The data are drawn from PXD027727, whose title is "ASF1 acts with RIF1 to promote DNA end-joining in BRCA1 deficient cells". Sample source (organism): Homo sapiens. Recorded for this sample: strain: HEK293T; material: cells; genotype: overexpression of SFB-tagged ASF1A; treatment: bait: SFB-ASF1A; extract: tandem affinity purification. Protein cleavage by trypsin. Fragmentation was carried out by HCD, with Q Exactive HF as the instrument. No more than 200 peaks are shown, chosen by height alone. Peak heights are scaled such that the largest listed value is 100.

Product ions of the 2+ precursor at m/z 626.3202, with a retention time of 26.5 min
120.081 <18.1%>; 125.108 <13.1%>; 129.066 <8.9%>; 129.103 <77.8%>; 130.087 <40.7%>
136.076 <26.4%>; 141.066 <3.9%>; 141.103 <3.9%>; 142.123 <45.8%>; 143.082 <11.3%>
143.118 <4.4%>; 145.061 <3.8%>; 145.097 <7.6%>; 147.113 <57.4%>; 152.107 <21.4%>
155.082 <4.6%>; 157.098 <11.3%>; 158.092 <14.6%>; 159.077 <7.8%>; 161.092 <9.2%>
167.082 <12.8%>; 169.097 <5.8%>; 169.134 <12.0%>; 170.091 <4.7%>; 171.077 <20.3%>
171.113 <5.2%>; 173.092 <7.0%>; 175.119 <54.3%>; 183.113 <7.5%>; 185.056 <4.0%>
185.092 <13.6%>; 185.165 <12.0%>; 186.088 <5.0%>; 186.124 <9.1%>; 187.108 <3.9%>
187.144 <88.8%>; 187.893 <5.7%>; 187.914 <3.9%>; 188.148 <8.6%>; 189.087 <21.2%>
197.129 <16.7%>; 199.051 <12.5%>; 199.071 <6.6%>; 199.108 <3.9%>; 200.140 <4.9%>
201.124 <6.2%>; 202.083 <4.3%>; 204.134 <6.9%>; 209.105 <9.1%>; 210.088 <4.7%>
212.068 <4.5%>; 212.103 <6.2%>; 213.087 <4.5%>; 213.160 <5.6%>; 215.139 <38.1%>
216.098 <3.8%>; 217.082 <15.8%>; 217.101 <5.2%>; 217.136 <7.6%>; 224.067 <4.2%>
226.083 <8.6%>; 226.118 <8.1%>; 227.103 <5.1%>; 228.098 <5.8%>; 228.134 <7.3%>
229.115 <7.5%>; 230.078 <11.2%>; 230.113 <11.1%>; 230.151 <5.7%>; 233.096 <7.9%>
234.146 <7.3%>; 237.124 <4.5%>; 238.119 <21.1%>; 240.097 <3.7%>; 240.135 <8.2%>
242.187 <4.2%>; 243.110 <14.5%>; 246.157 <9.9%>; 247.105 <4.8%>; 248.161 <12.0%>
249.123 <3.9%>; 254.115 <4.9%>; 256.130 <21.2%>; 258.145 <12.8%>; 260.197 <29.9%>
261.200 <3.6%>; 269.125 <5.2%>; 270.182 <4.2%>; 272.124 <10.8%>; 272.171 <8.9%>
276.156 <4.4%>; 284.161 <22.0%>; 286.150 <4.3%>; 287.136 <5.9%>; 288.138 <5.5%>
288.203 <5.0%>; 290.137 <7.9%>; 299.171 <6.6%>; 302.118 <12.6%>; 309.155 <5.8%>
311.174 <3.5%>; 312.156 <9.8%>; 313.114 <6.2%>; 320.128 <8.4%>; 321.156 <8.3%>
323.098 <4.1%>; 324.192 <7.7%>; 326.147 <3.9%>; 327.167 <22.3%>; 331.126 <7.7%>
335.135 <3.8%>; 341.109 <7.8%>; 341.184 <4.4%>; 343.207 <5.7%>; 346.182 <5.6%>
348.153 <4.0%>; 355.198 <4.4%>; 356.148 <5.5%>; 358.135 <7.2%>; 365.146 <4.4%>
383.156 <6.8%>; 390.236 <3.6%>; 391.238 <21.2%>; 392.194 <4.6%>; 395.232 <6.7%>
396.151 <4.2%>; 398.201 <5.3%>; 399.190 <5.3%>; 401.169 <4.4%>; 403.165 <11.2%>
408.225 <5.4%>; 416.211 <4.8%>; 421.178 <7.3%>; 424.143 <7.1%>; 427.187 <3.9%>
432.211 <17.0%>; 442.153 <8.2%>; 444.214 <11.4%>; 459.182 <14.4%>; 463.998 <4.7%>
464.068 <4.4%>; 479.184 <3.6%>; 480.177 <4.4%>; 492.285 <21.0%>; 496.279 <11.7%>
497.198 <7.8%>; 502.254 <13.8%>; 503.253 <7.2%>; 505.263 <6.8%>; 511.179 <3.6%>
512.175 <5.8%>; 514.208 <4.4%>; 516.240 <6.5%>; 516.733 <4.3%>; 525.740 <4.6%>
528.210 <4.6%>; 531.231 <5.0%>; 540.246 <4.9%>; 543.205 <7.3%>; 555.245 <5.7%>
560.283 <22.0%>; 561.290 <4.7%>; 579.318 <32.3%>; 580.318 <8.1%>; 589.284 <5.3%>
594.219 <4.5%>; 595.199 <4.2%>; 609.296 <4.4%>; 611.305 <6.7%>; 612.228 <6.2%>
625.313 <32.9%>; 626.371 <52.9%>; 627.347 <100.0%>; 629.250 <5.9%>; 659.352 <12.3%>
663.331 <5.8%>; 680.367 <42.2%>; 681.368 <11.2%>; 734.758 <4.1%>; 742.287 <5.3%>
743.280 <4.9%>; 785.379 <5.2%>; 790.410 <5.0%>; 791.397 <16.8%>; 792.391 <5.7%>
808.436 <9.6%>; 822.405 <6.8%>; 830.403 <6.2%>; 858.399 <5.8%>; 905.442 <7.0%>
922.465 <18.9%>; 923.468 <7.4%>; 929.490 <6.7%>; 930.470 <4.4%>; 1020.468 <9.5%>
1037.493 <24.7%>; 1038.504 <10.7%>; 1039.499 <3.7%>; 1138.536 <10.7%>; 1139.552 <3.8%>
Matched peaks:
* 129.10 = y1-H2O
* 130.09 = y1-NH3
* 147.11 = y1
* 187.14 = a2
* 188.15 = a2 isotope
* 197.13 = b2-H2O
* 215.14 = b2
* 242.19 = y2-H2O
* 260.20 = y2
* 261.20 = y2 isotope
* 272.12 = internal-TST-H2O
* 290.14 = internal-TST
* 302.12 = internal-STM-H2O
* 312.16 = b3-H2O
* 313.11 = internal-TDN-H2O
* 320.13 = internal-STM
* 331.13 = internal-TDN
* 346.18 = internal-TMI
* 358.14 = internal-DNQ
* 391.24 = y3
* 416.21 = a4
* 421.18 = internal-TSTM
* 427.19 = b4-NH3
* 444.21 = b4
* 459.18 = internal-TDNQ
* 492.29 = y4
* 555.25 = b5-NH3
* 579.32 = y5
* 580.32 = y5 isotope
* 663.33 = y6-NH3
* 680.37 = y6
* 681.37 = y6 isotope
* 790.41 = y7-H2O
* 791.40 = y7-NH3
* 905.44 = y8-NH3
* 922.47 = y8
* 923.47 = y8 isotope
* 1020.47 = y9-NH3
* 1037.49 = y9
* 1038.50 = y9 isotope
* 1039.50 = y9 2nd isotope
* 1138.54 = y10
First choice: LTDNQTSTMIK
Certainty: high, 99%
Modified residues: none
Monoisotopic mass: 1250.6177 Da
Error: +6.5 ppm
Intensity explained: 34%
Bonds covered: 10 of 10
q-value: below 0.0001
Neutral mass: 1250.626 Da
Residues the ladder does not order: none